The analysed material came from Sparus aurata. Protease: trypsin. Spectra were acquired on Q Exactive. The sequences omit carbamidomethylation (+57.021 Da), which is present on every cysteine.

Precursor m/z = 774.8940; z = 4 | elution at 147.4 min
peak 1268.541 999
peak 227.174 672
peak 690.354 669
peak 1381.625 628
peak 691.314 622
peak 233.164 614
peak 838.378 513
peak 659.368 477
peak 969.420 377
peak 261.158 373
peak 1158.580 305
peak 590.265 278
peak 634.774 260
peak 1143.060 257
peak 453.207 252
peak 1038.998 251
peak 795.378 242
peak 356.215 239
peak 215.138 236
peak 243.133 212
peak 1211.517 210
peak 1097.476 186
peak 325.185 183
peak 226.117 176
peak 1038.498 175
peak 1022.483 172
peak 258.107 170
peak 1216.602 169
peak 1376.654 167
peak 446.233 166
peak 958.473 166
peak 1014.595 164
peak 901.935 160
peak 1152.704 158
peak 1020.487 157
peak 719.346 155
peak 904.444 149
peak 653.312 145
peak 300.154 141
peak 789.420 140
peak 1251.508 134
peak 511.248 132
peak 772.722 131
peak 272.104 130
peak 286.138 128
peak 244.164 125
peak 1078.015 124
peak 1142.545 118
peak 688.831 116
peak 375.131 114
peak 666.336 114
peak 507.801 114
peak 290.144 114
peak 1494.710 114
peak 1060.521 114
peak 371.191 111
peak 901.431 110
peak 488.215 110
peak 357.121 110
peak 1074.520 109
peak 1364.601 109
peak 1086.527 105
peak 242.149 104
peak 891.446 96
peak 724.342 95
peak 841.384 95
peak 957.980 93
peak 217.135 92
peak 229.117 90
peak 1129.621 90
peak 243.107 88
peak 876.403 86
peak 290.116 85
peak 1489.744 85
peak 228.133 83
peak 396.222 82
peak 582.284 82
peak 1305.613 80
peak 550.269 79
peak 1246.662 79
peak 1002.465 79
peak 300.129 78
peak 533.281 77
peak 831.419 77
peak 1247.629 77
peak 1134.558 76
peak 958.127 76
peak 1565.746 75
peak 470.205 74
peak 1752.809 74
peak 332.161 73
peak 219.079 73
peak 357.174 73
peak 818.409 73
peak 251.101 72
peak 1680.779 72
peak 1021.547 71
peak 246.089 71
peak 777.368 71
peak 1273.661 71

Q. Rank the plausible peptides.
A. LLEMNLVHAPQVADAILGNQMFTHYDR
Estimated confidence: secure

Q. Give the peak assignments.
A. 227.174 [b2] | 258.107 [internal-ADA] | 286.138 [internal-VAD] | 290.144 [y2] | 300.129 [internal-GNQ] | 300.154 [internal-DAI] | 325.185 [internal-PQV] | 356.215 [b3] | 357.121 [internal-EMN-H2O] | 357.174 [internal-VADA] | 371.191 [internal-ADAI] | 375.131 [internal-EMN] | 396.222 [internal-APQV] | 453.207 [y3] | 488.215 [internal-LEMN] | 511.248 [internal-PQVAD] | 582.284 [internal-PQVADA] | 590.265 [y4] | 634.774 [y10++] | 691.314 [y5] | 838.378 [y6] | 876.403 [y15++] | 969.420 [y7] | 1021.547 [b9] | 1038.498 [y18++] | 1038.998 [y18++ isotope] | 1097.476 [y8] | 1142.545 [y20++] | 1211.517 [y9] | 1246.662 [b11] | 1251.508 [y10-NH3] | 1268.541 [y10] | 1364.601 [y11-NH3] | 1381.625 [y11] | 1494.710 [y12] | 1565.746 [y13] | 1680.779 [y14]

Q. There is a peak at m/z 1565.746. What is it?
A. That's y13 at m/z 1565.746, in other words the last 13 residues (AILGNQMFTHYDR), charge 1+.